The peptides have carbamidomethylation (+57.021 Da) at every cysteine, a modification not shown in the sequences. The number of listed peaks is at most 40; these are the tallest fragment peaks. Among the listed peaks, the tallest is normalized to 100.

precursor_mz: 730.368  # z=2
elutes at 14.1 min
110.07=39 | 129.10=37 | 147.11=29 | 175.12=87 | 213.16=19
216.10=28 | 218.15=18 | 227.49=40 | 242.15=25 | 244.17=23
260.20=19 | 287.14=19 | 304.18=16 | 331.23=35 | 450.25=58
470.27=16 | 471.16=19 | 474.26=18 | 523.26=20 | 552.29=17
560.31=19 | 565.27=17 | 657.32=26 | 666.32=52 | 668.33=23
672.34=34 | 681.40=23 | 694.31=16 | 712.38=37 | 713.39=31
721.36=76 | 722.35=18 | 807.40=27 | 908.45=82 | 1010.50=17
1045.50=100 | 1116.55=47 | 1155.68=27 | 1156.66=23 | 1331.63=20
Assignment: KSQAHTLEDFQR
Conf.: 0.99
Calculated monoisotopic mass: 1458.7215 Da
Bonds covered: 9 of 11
Protein: 3-hydroxyacyl-CoA dehydrogenase type-2 (HSD17B10, O02691)
Organism: Bos taurus
What each peak is: 175.12 y1; 450.25 y3; 565.27 y4; 694.31 y5; 807.40 y6; 908.45 y7; 1045.50 y8; 523.26 y8(2+); 1116.55 y9; 1331.63 y11; 666.32 y11(2+); 552.29 b5; 657.32 y11-18(2+); 721.36 prec-18(2+); 216.10 int. SQ; 110.07 immonium H

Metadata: Sample organism: Bos taurus. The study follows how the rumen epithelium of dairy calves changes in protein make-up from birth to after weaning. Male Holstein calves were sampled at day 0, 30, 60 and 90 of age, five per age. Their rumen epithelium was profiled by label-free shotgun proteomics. The proteins had been digested by trypsin. The fragmentation method was HCD, and the measurements were made on Q Exactive HF.